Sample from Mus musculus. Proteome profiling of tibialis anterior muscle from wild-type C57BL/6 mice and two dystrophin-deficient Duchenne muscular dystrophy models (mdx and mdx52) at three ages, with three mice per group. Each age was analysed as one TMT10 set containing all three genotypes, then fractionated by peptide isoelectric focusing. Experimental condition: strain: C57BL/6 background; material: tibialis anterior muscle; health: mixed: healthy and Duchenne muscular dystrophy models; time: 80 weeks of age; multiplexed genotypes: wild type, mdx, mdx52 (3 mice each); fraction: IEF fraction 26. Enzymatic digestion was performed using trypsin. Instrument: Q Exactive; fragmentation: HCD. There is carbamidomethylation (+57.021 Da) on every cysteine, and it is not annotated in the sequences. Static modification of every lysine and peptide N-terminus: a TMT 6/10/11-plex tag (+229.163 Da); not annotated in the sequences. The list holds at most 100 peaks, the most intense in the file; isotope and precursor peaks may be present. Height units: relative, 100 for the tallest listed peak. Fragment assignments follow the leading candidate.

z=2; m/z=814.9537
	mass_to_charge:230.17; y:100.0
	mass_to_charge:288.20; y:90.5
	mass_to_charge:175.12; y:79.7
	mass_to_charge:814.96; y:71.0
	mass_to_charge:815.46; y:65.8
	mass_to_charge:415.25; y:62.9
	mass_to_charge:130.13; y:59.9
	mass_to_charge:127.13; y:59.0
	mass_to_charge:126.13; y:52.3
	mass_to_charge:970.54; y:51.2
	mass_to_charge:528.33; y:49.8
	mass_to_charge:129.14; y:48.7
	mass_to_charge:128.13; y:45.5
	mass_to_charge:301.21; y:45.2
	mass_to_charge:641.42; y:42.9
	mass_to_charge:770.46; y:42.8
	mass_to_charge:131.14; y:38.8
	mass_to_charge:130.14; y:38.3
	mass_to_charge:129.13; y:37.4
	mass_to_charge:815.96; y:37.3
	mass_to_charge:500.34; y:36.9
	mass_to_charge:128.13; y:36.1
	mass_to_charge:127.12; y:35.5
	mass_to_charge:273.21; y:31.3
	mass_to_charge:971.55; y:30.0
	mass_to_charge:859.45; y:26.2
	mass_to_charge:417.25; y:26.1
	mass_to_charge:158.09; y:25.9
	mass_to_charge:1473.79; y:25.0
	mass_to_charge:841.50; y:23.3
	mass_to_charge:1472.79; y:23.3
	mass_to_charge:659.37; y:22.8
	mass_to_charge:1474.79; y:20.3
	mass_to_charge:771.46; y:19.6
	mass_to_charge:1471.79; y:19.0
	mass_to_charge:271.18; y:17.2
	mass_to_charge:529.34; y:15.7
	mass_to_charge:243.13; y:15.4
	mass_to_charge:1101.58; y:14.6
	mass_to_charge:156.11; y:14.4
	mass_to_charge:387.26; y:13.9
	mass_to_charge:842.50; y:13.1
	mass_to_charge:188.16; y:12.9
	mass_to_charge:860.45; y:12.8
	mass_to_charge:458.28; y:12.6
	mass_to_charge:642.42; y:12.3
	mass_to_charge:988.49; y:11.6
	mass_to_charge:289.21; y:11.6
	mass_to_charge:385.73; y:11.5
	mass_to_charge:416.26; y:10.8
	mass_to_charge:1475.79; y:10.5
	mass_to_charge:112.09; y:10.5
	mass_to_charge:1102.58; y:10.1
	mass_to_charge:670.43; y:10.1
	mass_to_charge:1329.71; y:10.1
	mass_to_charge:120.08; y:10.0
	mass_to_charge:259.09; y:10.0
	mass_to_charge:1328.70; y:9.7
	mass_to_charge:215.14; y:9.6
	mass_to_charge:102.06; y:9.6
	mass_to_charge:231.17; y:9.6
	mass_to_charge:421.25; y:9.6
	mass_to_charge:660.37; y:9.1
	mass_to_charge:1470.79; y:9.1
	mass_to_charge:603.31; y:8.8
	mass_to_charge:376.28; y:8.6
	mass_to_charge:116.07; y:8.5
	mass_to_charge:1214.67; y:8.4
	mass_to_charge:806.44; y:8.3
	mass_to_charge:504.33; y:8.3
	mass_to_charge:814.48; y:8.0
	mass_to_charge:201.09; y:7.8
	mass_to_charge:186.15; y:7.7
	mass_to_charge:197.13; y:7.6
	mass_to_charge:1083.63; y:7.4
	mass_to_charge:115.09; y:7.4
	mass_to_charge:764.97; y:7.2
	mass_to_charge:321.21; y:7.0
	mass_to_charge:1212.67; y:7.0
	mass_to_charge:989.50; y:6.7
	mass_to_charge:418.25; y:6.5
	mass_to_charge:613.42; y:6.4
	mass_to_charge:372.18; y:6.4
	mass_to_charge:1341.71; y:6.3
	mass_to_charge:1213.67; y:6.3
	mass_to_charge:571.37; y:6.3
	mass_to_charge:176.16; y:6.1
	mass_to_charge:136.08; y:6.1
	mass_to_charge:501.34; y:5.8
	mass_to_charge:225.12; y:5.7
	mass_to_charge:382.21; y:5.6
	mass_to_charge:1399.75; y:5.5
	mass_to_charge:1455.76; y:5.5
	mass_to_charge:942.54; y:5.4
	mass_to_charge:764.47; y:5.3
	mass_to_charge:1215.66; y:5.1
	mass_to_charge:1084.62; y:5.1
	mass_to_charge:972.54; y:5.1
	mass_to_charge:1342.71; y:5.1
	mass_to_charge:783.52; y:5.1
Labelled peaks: 102.06: imm(E); 112.09: imm(R-NH3); 126.13: reporter ion; 127.12: reporter ion; 127.13: reporter ion; 128.13: reporter ion; 128.13: reporter ion; 129.13: reporter ion; 129.14: reporter ion; 130.13: reporter ion; 130.14: reporter ion; 131.14: reporter ion; 158.09: y1-NH3; 175.12: y1; 201.09: internal-Q[Deamidated]A; 215.14: internal-LQ[Deamidated]-CO; 230.17: intact tag; 231.17: intact tag 13C; 243.13: internal-LQ[Deamidated]; 259.09: internal-EE; 271.18: y2-NH3; 273.21: a1; 288.20: y2; 289.21: y2 13C; 301.21: b1; 372.18: internal-EIE; 387.26: a2; 415.25: b2; 416.26: b2 13C; 417.25: y3; 418.25: y3 13C; 500.34: a3; 501.34: a3 13C; 528.33: b3; 529.34: b3 13C; 613.42: a4; 641.42: b4; 642.42: b4 13C; 659.37: y5; 660.37: y5 13C; 770.46: b5; 771.46: b5 13C; 806.44: p-NH3(2+); 814.96: p(2+); 815.46: p(2+) 13C; 815.96: p(2+) 13C2; 841.50: b6; 842.50: b6 13C; 859.45: y7; 860.45: y7 13C; 942.54: a7; 970.54: b7; 971.55: b7 13C; 972.54: b7 13C2; 988.49: y8; 989.50: y8 13C; 1083.63: b8; 1084.62: b8 13C; 1101.58: y9; 1102.58: y9 13C; 1212.67: b9; 1213.67: b9 13C; 1214.67: y10; 1215.66: y10 13C; 1328.70: y11; 1329.71: y11 13C; 1341.71: b10; 1342.71: b10 13C
Leading candidate: ANLLQ[Deamidated]AEIEELR
Posterior probability: 99%
PTMs: deamidation on Q5; Elemental formula: C68[13C]4H122N17[15N]O24; Precursor mass error: -3.4 ppm; Matched intensity: 85%; Bond coverage: 11 of 11; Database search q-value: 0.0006; Measured neutral mass: 1627.893 Da; Residues the ladder does not order: none